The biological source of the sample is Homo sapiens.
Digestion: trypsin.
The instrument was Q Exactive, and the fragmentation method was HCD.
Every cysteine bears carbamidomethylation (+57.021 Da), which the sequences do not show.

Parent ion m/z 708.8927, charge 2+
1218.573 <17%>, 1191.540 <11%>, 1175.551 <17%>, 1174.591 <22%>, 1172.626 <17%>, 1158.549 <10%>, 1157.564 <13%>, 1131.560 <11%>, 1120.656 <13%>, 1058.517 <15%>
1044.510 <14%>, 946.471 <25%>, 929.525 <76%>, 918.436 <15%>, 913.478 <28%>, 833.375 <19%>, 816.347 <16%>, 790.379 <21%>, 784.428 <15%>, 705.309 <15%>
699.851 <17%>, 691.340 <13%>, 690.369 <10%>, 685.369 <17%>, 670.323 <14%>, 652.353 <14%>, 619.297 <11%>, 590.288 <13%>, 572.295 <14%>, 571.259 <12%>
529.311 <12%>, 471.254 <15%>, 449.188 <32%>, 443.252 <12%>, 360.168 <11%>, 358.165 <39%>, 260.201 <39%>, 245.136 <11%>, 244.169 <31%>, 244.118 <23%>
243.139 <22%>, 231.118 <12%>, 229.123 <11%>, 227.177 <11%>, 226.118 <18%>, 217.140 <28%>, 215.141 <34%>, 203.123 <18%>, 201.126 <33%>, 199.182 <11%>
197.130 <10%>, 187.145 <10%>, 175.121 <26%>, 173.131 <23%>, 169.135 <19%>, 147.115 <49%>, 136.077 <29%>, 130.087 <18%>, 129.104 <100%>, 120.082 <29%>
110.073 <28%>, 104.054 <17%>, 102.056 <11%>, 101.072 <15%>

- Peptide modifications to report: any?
  The answer is no.

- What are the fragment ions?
  129.10 = y1-H2O; 929.53 = y8; 147.12 = y1; 260.20 = y2; 217.14 = a2; 130.09 = y1-NH3; 104.05 = immonium M; 1058.52 = b9; 652.35 = y11²⁺; 529.31 = y9²⁺; 571.26 = int. PEMNV; 102.06 = immonium E; 360.17 = b3; 245.14 = b2

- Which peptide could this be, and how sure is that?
  LMDKPEMNVVLK [near certain, 99%]

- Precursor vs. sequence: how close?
  Theory gives m/z 708.8831; the error is then +13.5 ppm.